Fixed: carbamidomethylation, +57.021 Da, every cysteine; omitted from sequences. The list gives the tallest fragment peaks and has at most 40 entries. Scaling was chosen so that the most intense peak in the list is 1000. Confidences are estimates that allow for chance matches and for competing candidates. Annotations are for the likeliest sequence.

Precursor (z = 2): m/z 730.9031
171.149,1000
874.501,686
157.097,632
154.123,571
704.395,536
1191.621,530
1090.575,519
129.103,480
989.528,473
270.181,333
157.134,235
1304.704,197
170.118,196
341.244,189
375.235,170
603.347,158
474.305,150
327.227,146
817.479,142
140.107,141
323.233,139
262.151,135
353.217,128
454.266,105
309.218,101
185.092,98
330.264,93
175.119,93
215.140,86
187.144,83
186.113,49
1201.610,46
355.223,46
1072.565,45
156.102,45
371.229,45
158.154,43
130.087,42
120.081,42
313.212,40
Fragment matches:
129.103	a1
157.097	b1
175.119	y1
187.144	LT-CO internal
215.140	LT internal
262.151	y2
270.181	b2
353.217	b3-H2O
371.229	b3
375.235	y3
454.266	b4-H2O
474.305	y4
603.347	y5
704.395	y6
817.479	y7
874.501	y8
989.528	y9
1072.565	y10-H2O
1090.575	y10
1191.621	y11
1304.704	y12
Rank 1: (carb)-ILTTDGLTEVISR
Probability correct: 0.90
Next best: none found
PTMs: carbamylation on the N-terminus | Formula: C62H109N17O23 | Backbone bonds with an ion: 12 of 12 | Organism: Mus musculus | Measured neutral mass: 1459.792 Da

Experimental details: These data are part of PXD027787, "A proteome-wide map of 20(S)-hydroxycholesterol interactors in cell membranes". Origin (species): Mus musculus. Experimental condition: strain: NIH3T3; material: cell lysate; extract: biotinylated 20(S)-hydroxycholesterol probe pulldown. Proteolysis: trypsin. The experiment used HCD for fragmentation.